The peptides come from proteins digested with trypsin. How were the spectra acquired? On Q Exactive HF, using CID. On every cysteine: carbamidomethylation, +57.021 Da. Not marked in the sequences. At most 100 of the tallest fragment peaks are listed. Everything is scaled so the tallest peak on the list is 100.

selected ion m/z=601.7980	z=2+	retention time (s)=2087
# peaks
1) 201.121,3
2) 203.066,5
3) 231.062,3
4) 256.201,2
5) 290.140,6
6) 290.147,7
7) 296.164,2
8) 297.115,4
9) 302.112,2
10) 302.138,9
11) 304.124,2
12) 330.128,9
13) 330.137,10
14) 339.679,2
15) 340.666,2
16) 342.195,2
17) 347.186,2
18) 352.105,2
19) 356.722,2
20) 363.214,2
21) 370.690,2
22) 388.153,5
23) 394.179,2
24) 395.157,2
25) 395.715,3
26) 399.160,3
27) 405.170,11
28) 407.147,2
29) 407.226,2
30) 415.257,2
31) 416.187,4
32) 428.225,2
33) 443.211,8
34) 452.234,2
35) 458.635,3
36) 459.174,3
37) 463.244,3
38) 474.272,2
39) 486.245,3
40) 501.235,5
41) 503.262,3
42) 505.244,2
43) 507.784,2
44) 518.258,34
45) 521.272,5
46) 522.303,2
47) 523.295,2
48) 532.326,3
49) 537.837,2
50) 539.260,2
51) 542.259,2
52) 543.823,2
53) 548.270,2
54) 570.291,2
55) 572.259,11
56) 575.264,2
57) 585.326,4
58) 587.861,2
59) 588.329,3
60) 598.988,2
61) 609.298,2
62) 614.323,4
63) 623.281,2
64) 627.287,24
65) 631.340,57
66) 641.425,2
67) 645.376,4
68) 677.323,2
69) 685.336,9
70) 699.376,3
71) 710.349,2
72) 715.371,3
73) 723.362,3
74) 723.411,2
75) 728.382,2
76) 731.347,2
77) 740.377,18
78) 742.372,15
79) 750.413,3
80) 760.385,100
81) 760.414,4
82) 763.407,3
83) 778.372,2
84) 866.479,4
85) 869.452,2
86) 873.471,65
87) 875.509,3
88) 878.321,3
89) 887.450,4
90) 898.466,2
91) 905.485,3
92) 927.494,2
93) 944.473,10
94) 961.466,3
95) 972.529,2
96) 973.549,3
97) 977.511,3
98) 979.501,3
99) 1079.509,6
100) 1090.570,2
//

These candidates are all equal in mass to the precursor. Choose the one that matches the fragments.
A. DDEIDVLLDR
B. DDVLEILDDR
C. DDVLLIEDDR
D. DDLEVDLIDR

B, which is DDVLEILDDR. Matching the b and y ions to the spectrum gives 3 for A, 12 for B, 8 for C and 5 for D.

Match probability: 99%
Assignments:
ion	m/z
a2	203.066
b2	231.062
y2	290.147
a3	302.138
b3	330.128
y3-NH3	388.153
y3	405.170
y7-H2O(2+)	428.225
b4	443.211
y4-NH3	501.235
y4	518.258
b5	572.259
y5-NH3	614.323
y5	631.340
b6	685.336
y6-H2O	742.372
y6	760.385
y7	873.471
y8	972.529